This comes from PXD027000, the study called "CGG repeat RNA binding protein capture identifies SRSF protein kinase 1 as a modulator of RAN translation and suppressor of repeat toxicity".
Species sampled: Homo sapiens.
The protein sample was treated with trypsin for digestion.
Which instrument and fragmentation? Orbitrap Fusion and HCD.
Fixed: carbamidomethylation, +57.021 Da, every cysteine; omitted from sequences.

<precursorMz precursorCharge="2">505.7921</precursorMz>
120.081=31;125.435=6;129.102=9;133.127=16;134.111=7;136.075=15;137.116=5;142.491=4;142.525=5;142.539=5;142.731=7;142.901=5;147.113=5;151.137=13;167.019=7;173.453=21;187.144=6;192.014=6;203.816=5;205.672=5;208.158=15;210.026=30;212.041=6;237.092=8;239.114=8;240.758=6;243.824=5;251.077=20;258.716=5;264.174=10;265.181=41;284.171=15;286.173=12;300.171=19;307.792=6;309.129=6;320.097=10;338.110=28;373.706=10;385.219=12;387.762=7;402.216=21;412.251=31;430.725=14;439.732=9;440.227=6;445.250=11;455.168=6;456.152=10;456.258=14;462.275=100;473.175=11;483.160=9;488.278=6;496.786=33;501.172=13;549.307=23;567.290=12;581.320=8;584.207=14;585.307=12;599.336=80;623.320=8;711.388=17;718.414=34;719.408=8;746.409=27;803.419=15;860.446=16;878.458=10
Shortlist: {"R(+6.02)LADHFGGK(+4.03)": "99%"}
Modifications: a heavy SILAC label on R1 and a SILAC label on K9
Formula: C38[13C]6H65[2H]4N15O12
Monoisotopic mass: 1009.5702 Da
Mass error: -0.6 ppm
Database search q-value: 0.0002
Precursor neutral mass: 1009.570 Da
Order not fixed by the main ion series: R1-D4
Assignments: 120.081 = immonium F; 133.127 = y1-H2O; 134.111 = y1-NH3; 151.137 = y1; 208.158 = y2; 265.181 = y3; 300.171 = b5^2; 373.706 = b6^2; 402.216 = b7^2; 412.251 = y4; 430.725 = b8^2; 445.250 = b4-NH3; 462.275 = b4; 496.786 = precursor-H2O^2; 549.307 = y5; 581.320 = b5-H2O; 599.336 = b5; 746.409 = b6; 803.419 = b7; 860.446 = b8